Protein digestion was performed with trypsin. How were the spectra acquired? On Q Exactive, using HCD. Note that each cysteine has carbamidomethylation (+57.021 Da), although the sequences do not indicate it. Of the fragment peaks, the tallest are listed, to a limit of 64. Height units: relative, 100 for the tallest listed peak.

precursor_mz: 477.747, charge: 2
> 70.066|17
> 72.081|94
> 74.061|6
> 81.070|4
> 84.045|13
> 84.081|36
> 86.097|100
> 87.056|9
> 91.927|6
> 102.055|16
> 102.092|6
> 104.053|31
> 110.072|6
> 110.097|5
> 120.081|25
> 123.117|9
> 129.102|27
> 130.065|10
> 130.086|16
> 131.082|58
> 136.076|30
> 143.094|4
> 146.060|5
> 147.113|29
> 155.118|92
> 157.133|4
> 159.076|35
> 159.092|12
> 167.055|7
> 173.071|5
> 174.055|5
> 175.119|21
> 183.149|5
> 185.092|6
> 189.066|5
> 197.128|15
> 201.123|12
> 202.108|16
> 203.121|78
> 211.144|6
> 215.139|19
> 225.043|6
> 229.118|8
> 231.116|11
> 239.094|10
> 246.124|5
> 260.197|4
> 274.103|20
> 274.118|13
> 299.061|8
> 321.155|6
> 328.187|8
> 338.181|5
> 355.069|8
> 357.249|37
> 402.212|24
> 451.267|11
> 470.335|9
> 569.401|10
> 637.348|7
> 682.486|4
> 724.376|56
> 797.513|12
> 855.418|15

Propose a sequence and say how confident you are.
{"VMSWLYR": "99%"}

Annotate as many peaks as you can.
y1 175.119; y2 338.181; y3 451.267; y4 637.348; y5 724.376; y6 855.418; b2 231.116; y2-NH3 321.155; a2 203.121; immonium V 72.081; immonium L/I 86.097; immonium M 104.053; immonium Y 136.076; immonium W 159.092

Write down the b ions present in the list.
b2.